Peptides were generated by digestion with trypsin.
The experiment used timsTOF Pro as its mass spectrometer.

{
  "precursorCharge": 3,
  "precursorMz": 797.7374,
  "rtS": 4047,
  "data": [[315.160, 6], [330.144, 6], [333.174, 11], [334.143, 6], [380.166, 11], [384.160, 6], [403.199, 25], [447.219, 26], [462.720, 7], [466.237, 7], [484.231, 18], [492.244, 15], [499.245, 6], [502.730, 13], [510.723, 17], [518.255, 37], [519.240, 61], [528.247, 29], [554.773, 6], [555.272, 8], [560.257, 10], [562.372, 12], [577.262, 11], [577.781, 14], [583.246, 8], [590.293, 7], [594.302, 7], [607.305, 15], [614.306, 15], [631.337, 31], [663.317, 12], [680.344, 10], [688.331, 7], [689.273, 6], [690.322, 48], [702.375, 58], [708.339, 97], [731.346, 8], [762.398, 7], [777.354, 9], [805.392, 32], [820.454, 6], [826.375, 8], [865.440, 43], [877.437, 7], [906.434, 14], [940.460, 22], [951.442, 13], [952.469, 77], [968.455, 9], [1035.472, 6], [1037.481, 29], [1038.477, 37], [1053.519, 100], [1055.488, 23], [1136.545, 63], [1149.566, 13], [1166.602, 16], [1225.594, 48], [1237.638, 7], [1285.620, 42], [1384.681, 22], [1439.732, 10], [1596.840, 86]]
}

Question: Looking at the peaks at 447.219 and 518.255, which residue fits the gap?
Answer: The difference is 71.036, which corresponds to alanine (A), residue mass 71.037.

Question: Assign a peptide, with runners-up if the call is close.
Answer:
* NQHLTNPYSVAITSYALANEGK [secure, 99%]

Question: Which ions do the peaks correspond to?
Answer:
| m/z | ion |
|---|---|
| 333.174 | y(3) |
| 447.219 | y(4) |
| 518.255 | y(5) |
| 631.337 | y(6) |
| 702.375 | y(7) |
| 865.440 | y(8) |
| 952.469 | y(9) |
| 1053.519 | y(10) |
| 1166.602 | y(11) |
| 1237.638 | y(12) |
| 380.166 | b(3) |
| 594.302 | b(5) |
| 708.339 | b(6) |
| 805.392 | b(7) |
| 403.199 | b(7)++ |
| 968.455 | b(8) |
| 1055.488 | b(9) |
| 528.247 | b(9)++ |
| 577.781 | b(10)++ |
| 1225.594 | b(11) |
| 1439.732 | b(13) |
| 614.306 | y(6)-NH3 |
| 1149.566 | y(11)-NH3 |
| 1037.481 | b(9)-H2O |
| 519.240 | b(9)-H2O++ |
| 1136.545 | b(10)-H2O |
| 680.344 | a(6) |
| 940.460 | a(8) |
| 466.237 | HLTN internal |
| 1038.477 | b(9)-H2O M+1 |

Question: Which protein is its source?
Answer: Complement C3 (GSONMT00020946001, A0A060XVF4, Oncorhynchus mykiss), residues 1173 to 1194; number of other genes with the same peptide: 2.

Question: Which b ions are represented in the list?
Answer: b3, b5, b6, b7, b8, b9, b10, b11 and b13.

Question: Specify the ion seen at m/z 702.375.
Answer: m/z 702.375 corresponds to y(7), i.e. the last 7 residues (ALANEGK), charge 1+.